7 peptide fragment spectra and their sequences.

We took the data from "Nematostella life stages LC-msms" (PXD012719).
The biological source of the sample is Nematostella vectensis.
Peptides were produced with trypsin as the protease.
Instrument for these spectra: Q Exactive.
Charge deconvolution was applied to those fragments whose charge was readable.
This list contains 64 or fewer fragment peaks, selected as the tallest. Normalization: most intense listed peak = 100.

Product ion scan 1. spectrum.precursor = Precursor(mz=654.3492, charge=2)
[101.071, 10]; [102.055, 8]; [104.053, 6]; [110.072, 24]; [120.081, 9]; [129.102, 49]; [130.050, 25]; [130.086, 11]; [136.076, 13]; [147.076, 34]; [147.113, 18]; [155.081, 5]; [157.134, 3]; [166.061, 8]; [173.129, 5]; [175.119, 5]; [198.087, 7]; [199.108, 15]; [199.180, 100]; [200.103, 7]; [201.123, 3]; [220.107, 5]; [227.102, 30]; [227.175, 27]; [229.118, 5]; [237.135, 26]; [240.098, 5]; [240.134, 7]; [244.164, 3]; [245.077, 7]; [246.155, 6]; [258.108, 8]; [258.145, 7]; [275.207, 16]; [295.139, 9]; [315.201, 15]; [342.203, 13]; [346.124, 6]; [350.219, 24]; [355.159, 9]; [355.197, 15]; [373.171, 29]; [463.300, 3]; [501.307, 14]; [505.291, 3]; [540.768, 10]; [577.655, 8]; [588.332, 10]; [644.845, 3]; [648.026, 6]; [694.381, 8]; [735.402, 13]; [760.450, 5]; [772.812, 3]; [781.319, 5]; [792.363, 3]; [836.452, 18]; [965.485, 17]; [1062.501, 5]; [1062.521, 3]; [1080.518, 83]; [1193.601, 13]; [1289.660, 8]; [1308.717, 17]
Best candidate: LIDETFSPEKK as its M+1 isotope (confidence 0.99)
Matched peaks:
m/z 102.06: imm E
m/z 120.08: imm F
m/z 129.10: y1-H2O
m/z 130.09: y1-NH3
m/z 147.11: y1
m/z 199.11: internal PE-CO
m/z 199.18: a2
m/z 201.12: internal ID-CO
m/z 227.10: internal PE
m/z 227.18: b2
m/z 229.12: internal ID
m/z 240.13: internal EK-H2O
m/z 245.08: internal DE
m/z 258.15: internal EK
m/z 275.21: y2
m/z 342.20: b3
m/z 346.12: internal DET
m/z 355.20: internal PEK
m/z 501.31: y4
m/z 540.77: y9++
m/z 588.33: y5
m/z 644.85: parent-H2O++
m/z 735.40: y6
m/z 836.45: y7
m/z 965.49: y8
m/z 1062.50: y9-H2O
m/z 1080.52: y9
m/z 1193.60: y10

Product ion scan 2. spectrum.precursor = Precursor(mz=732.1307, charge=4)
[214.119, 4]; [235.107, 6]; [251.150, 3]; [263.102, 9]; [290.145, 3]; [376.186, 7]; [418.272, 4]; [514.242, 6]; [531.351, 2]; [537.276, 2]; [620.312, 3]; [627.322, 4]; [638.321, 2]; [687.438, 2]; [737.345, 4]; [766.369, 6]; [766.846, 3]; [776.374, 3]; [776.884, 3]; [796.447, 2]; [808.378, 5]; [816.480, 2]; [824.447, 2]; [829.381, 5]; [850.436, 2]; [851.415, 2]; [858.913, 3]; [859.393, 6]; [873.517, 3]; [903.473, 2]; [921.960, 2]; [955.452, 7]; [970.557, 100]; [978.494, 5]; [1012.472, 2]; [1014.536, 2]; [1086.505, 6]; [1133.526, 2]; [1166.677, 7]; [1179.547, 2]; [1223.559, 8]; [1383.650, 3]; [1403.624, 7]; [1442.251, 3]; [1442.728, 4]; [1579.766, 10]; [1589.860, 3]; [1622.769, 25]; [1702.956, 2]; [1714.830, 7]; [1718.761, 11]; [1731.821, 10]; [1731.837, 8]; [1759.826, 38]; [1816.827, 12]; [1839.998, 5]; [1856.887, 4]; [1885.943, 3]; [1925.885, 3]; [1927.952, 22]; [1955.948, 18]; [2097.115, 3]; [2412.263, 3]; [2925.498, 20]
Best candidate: (+43.01)-GIYHISDWAHITNAHPVPGEGVITGLK (confidence 0.85)
Matched peaks:
m/z 214.12: b2
m/z 251.15: internal HI
m/z 418.27: y4
m/z 514.24: b4
m/z 531.35: y5
m/z 627.32: b5
m/z 687.44: y7
m/z 776.37: b13++
m/z 816.48: y8
m/z 829.38: b7
m/z 850.44: y24+++
m/z 873.52: y9
m/z 970.56: y10
m/z 978.49: b17++
m/z 1086.51: b9
m/z 1166.68: y12
m/z 1223.56: b10
m/z 1589.86: y16
m/z 1622.77: b14
m/z 1702.96: y17
m/z 1731.84: a15
m/z 1759.83: b15
m/z 1840.00: y18
m/z 1856.89: b16
m/z 1927.95: a17
m/z 1955.95: b17
m/z 2097.12: y20
m/z 2412.26: y23
m/z 2925.50: parent

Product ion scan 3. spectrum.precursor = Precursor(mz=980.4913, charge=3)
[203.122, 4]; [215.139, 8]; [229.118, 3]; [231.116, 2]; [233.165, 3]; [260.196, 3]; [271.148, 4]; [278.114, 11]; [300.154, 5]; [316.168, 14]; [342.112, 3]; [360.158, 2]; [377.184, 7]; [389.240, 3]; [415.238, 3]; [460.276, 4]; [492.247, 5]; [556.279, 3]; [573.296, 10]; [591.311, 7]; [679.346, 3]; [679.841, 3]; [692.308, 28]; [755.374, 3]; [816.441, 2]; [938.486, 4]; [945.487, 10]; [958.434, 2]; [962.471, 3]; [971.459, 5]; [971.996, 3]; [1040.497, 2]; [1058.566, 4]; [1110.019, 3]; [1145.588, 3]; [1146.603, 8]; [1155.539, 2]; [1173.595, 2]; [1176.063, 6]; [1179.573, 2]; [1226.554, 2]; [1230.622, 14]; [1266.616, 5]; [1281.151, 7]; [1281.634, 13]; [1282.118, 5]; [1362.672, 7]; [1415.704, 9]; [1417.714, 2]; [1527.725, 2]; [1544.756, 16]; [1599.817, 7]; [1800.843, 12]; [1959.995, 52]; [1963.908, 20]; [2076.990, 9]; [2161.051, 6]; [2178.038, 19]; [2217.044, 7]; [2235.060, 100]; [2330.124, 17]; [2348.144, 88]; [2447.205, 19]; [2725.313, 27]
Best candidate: TIYNVIGTIYGQEEPDRYVLMGNHR as its M+1 isotope (confidence 0.90)
Matched peaks:
m/z 215.14: b2
m/z 278.11: internal YN
m/z 377.18: internal YNV
m/z 492.25: b4
m/z 573.30: y9++
m/z 591.31: b5
m/z 679.35: y11++
m/z 1145.59: y9
m/z 1281.15: y22++
m/z 1362.67: y23++
m/z 1800.84: y15
m/z 1963.91: y16
m/z 2076.99: y17
m/z 2161.05: y18-NH3
m/z 2178.04: y18
m/z 2217.04: y19-H2O
m/z 2235.06: y19
m/z 2330.12: y20-H2O
m/z 2348.14: y20
m/z 2447.21: y21

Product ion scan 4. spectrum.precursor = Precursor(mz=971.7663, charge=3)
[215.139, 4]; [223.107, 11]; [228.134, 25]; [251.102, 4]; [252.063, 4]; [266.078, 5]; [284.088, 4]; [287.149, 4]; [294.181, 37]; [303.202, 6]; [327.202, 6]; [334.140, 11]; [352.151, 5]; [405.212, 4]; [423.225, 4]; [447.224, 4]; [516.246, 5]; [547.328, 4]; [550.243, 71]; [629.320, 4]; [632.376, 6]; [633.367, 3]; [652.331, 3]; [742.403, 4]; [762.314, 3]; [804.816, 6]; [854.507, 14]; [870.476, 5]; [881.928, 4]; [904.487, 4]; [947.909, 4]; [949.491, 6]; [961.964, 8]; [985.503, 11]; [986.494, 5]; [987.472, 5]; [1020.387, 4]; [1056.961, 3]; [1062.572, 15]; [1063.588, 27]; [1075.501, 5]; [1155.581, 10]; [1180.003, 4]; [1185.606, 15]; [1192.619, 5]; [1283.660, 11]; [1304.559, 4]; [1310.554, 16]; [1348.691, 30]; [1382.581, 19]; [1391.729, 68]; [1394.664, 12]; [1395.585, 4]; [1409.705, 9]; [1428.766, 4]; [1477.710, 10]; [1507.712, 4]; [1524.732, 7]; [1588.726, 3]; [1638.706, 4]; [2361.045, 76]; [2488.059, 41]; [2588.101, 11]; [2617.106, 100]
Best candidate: FRMDPDEEEFSEDSLREFVEEFK as its M+3 isotope (confidence 0.90)
Matched peaks:
m/z 287.15: b2-NH3
m/z 294.18: y2
m/z 405.21: y3-H2O
m/z 423.23: y3
m/z 550.24: b4
m/z 762.31: b6
m/z 1056.96: b17++
m/z 1180.00: b19++
m/z 1283.66: y10
m/z 1382.58: b22++
m/z 2361.05: y19
m/z 2488.06: b20
m/z 2617.11: b21

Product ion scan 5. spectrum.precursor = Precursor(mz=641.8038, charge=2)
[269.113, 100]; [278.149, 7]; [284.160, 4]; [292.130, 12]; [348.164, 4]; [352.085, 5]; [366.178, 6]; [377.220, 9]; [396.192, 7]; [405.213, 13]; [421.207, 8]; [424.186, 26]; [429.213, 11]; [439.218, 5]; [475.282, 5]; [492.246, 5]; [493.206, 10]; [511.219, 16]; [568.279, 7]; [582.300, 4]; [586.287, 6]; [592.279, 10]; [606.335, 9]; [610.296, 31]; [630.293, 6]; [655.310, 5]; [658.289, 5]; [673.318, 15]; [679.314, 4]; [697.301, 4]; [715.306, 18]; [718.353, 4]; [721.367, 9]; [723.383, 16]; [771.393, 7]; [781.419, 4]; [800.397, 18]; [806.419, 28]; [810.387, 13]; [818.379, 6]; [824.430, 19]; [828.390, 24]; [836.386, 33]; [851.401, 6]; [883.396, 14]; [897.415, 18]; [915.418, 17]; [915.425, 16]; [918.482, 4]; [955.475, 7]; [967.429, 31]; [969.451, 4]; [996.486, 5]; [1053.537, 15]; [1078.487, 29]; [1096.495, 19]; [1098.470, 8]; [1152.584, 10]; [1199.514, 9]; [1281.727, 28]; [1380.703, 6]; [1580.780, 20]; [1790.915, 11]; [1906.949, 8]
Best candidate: SVPYYSFGLSY (confidence 0.99)
Matched peaks:
m/z 269.11: y2
m/z 284.16: b3
m/z 292.13: internal SFG
m/z 405.21: internal SFGL
m/z 421.21: y4-H2O
m/z 424.19: internal PYY
m/z 429.21: b4-H2O
m/z 439.22: y4
m/z 511.22: internal PYYS
m/z 568.28: y5-H2O
m/z 586.29: y5
m/z 592.28: b5-H2O
m/z 655.31: y6-H2O
m/z 658.29: internal PYYSF
m/z 673.32: y6
m/z 679.31: b6-H2O
m/z 715.31: internal PYYSFG
m/z 818.38: y7-H2O
m/z 836.39: y7
m/z 883.40: b8-H2O
m/z 996.49: b9-H2O
m/z 1078.49: y9-H2O
m/z 1096.50: y9

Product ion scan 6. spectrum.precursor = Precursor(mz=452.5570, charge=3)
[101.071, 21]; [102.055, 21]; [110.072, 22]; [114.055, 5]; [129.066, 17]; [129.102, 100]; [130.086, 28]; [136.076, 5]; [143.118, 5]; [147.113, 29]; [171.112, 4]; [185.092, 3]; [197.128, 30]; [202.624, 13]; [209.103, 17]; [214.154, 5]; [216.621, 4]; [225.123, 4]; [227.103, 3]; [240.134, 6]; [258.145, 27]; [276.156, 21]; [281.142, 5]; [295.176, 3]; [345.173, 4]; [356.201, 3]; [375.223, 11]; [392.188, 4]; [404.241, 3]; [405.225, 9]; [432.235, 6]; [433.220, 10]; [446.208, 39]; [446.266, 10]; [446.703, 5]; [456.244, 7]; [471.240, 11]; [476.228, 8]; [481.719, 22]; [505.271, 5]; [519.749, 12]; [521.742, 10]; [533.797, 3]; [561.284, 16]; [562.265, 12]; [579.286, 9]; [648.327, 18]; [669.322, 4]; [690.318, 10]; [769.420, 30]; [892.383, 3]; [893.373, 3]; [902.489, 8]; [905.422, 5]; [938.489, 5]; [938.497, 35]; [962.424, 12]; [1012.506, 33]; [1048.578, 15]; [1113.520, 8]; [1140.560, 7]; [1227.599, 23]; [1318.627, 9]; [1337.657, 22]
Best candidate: QLAHEQSDAVEK as its M+1 isotope (confidence 0.99)
Matched peaks:
m/z 101.07: a1
m/z 102.06: imm E
m/z 110.07: imm H
m/z 129.10: y1-H2O
m/z 130.09: y1-NH3
m/z 143.12: internal AV-CO
m/z 147.11: y1
m/z 171.11: internal AV
m/z 209.10: internal AH
m/z 214.15: a2
m/z 216.62: b4-H2O++
m/z 225.12: b2-NH3
m/z 258.15: y2-H2O
m/z 276.16: y2
m/z 281.14: y5++
m/z 295.18: b3-H2O
m/z 345.17: b6-H2O++
m/z 375.22: y3
m/z 432.24: b4-H2O
m/z 433.22: b4-NH3
m/z 446.21: b8-H2O++
m/z 446.27: y4
m/z 481.72: b9-H2O++
m/z 521.74: y9++
m/z 561.28: y5
m/z 562.27: b5-NH3
m/z 579.29: b5
m/z 648.33: y6
m/z 690.32: b6-NH3
m/z 892.38: b8-NH3
m/z 905.42: y8
m/z 962.42: b9-H2O
m/z 1113.52: y10

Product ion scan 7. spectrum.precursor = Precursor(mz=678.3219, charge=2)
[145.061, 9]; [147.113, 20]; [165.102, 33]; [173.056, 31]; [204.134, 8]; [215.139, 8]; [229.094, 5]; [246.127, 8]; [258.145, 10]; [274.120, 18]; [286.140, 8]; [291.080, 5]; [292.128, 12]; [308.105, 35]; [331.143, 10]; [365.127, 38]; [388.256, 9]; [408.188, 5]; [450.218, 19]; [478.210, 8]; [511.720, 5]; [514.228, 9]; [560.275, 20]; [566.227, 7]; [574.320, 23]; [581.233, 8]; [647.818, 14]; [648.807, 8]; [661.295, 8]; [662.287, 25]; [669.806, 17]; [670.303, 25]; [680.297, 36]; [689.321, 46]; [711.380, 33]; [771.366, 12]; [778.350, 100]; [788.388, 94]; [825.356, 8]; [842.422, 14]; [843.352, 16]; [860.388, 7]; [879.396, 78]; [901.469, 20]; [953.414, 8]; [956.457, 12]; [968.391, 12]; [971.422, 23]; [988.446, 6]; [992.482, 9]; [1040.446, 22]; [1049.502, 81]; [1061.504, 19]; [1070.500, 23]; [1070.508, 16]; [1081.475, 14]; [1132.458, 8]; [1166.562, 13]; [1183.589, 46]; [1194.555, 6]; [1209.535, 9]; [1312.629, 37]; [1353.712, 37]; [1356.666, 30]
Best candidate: (+43.01)-EINNMHGELQK (confidence 0.85)
Matched peaks:
m/z 145.06: a1
m/z 147.11: y1
m/z 173.06: b1
m/z 258.15: a2
m/z 286.14: b2
m/z 388.26: y3
m/z 514.23: b4
m/z 574.32: y5
m/z 669.81: parent-NH3++
m/z 670.30: parent-NH3++ isotope
m/z 711.38: y6
m/z 842.42: y7
m/z 956.46: y8
m/z 968.39: b8
m/z 1070.51: y9
m/z 1081.48: b9
m/z 1166.56: y10-NH3
m/z 1183.59: y10
m/z 1209.54: b10